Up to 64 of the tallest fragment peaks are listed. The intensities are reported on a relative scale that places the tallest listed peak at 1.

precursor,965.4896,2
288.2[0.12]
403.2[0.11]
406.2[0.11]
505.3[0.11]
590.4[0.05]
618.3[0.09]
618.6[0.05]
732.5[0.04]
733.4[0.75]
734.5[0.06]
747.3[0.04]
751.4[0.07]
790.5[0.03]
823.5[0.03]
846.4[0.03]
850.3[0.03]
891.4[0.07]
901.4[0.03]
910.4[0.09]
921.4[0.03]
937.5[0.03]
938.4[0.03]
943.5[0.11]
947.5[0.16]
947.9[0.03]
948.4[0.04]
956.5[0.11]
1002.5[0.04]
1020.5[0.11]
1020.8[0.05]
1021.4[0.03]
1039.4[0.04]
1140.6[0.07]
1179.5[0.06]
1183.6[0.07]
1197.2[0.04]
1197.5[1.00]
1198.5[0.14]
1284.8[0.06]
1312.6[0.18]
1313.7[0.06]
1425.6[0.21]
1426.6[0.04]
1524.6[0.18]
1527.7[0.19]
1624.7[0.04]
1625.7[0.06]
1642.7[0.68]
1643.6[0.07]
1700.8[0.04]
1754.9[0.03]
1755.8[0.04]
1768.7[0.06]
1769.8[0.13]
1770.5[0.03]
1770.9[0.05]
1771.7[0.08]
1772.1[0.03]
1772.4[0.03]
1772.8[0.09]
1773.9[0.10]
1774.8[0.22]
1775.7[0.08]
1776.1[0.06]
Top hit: [TMTpro]-TVIDGTEYTQDDIR (prob. 0.99)
Modified residues: a TMTpro tag on the N-terminus | Bonds covered: 12 of 13 | Residues the ladder does not order: Q10-D11
Peak annotations:
288.2 → y(2)
403.2 → y(3)
406.2 → b(1)
505.3 → b(2)
590.4 → a(3)
618.3 → b(3)
733.4 → b(4)
734.5 → b(4)+i
747.3 → y(6)
790.5 → b(5)
891.4 → b(6)
910.4 → y(7)
956.5 → prec-H2O²⁺
1002.5 → b(7)-H2O
1020.5 → b(7)
1039.4 → y(8)
1140.6 → y(9)
1179.5 → y(10)-H2O
1183.6 → b(8)
1197.5 → y(10)
1198.5 → y(10)+i
1284.8 → b(9)
1312.6 → y(11)
1313.7 → y(11)+i
1425.6 → y(12)
1426.6 → y(12)+i
1524.6 → y(13)
1527.7 → b(11)
1624.7 → b(12)-H2O
1625.7 → b(12)-NH3
1642.7 → b(12)
1643.6 → b(12)+i
1755.8 → b(13)

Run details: Source species: Streptomyces formicae. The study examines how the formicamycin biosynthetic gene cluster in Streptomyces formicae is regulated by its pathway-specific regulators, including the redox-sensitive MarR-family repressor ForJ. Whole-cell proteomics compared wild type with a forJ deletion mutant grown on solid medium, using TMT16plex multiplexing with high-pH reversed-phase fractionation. Recorded for this sample: material: whole-cell biomass; medium: SFM agar; time: 5 days growth. The peptides result from digestion with trypsin. The mass spectrometer used was Orbitrap Eclipse, with CID as the fragmentation method. MS2 resolution: low (0.5 m/z tolerance).